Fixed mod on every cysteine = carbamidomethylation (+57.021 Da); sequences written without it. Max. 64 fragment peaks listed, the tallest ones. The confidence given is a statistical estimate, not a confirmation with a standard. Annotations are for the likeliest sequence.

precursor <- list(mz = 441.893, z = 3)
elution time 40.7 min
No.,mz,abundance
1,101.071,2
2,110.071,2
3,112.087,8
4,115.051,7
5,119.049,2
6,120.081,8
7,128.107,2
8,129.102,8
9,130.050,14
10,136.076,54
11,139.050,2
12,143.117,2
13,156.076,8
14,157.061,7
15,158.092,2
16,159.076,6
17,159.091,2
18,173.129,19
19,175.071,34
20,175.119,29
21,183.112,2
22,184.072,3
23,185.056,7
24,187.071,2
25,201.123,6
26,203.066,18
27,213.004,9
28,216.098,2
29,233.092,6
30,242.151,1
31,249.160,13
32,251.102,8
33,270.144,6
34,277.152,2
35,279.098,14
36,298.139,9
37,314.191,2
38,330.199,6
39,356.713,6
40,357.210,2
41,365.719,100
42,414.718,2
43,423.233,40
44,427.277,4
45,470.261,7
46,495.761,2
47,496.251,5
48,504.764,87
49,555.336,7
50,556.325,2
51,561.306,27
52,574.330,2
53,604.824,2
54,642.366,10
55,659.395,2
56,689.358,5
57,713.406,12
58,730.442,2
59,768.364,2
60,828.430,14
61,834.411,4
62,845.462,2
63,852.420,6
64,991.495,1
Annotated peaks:
m/z 365.719: y6^2
m/z 504.764: y8^2
m/z 136.076: imm. Y
m/z 423.233: y7^2
m/z 175.071: a2
m/z 175.119: y1
m/z 561.306: y9^2
m/z 173.129: SL-CO internal
m/z 203.066: b2
m/z 279.098: YD internal
m/z 828.430: y7-NH3
m/z 249.160: LY-CO internal
m/z 713.406: y6-NH3
m/z 642.366: y5-NH3
m/z 298.139: b3-H2O
m/z 112.087: imm. R-NH3
m/z 251.102: YD-CO internal
m/z 185.056: b2-H2O
m/z 555.336: y4-NH3
m/z 159.076: AS internal
m/z 201.123: SL internal
m/z 330.199: y5^2
m/z 356.713: y6-H2O^2
m/z 496.251: y8-NH3^2
m/z 427.277: y3-NH3
m/z 495.761: y8-H2O^2
m/z 414.718: y7-NH3^2
m/z 604.824: y10^2
m/z 187.071: DA internal
m/z 101.071: imm. Q
m/z 357.210: y6-NH3^2
m/z 158.092: y1-NH3
m/z 216.098: SQ internal
m/z 314.191: y2-NH3
m/z 277.152: LY internal
m/z 183.112: SL-H2O internal
m/z 659.395: y5
m/z 845.462: y7
m/z 991.495: y8-NH3
m/z 242.151: QL internal
Top candidate: DSLYDASQLRR
Match confidence: 99%
Theoretical neutral mass: 1322.6579 Da | Bond coverage: 7 of 10 | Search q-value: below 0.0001 | Order not shown by the fragments: S7-R10

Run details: The sample under study is from Dreissena polymorpha. Digestion of the proteins employed trypsin. The mass spectrometer used for acquisition was Q Exactive.